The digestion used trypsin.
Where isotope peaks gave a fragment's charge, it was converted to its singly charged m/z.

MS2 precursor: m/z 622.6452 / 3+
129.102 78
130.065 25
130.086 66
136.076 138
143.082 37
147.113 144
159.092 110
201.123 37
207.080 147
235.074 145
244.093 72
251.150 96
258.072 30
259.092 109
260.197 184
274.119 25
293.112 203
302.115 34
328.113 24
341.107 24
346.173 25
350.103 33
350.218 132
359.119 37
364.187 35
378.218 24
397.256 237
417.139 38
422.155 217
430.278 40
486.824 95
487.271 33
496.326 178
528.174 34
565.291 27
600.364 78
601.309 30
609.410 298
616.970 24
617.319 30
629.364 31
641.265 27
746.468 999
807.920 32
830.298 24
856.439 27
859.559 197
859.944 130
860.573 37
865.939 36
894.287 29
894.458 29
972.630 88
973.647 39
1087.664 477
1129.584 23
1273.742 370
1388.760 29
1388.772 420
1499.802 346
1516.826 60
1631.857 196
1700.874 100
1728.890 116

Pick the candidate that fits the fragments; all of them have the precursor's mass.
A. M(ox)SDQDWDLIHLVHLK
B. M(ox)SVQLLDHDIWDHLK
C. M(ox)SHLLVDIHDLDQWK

Answer A: M(ox)SDQDWDLIHLVHLK.

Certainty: firm, 99%
Identified fragments:
- 129.102: y1-H2O
- 130.086: y1-NH3
- 147.113: y1
- 159.092: W immonium
- 207.080: a2
- 235.074: b2
- 244.093: DQ internal
- 251.150: IH internal
- 260.197: y2
- 274.119: DW-CO internal
- 302.115: DW internal
- 350.103: b3
- 350.218: HLV internal
- 359.119: DQD internal
- 397.256: y3
- 417.139: DWD internal
- 430.278: y7 2+
- 486.824: y8 2+
- 496.326: y4
- 601.309: precursor-CH4SO 3+
- 609.410: y5
- 616.970: precursor-NH3 3+
- 746.468: y6
- 807.920: y13-NH3 2+
- 830.298: b7-CH4SO
- 859.559: y7
- 859.944: y14 2+
- 894.287: b7
- 972.630: y8
- 1087.664: y9
- 1273.742: y10
- 1388.772: y11
- 1499.802: y12-NH3
- 1516.826: y12
- 1631.857: y13
- 1700.874: y14-H2O